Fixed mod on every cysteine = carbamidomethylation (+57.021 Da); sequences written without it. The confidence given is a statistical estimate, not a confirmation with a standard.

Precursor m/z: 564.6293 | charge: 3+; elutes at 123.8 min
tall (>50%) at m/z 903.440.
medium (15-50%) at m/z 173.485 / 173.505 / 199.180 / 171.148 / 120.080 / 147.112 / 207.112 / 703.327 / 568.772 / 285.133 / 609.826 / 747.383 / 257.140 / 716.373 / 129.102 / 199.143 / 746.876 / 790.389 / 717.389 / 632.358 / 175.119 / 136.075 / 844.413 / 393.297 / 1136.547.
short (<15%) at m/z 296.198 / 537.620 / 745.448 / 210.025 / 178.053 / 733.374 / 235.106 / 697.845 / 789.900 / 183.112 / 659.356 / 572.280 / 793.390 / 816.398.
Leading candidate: LNM[Oxidation]VEACLLDKLEK
Confidence in the match: 0.90
PTMs: oxidation on M3 | Molecular formula: C72H126N18O24S2 | Error: +1.6 ppm | Share of listed intensity explained: 15% | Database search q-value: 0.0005 | Protein's organism: Mus musculus | Observed mass: 1690.866 Da
Peak labels:
y1+ 147.112
y5+ 632.358
y6+ 745.448
y10++ 609.826
y11++ 659.356
y13++ 789.900
y1-H2O+ 129.102

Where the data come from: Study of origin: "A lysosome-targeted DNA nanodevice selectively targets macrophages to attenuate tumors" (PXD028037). Taxon: Mus musculus. Proteins were digested with trypsin. Spectra from Orbitrap Fusion Lumos, fragmentation method HCD.